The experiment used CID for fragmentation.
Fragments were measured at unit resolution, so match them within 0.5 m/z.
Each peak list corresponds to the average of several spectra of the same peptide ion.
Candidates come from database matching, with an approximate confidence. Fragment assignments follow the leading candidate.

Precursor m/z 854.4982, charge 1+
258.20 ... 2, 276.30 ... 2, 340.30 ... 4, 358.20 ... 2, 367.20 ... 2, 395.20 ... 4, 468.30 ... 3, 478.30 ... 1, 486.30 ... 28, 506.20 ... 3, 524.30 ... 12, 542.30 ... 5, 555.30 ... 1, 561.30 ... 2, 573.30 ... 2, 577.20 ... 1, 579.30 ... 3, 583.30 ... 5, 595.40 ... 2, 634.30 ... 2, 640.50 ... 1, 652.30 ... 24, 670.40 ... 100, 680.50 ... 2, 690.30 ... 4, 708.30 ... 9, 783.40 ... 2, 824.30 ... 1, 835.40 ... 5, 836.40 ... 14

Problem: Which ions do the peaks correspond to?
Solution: y6 at 670.40 | y4 at 486.30 | y6-H2O at 652.30 | precursor-H2O at 836.40 | b7 at 708.30 | b6 at 579.30 | y5 at 573.30

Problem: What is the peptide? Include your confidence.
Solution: {"ALPSPIEK": "firm"}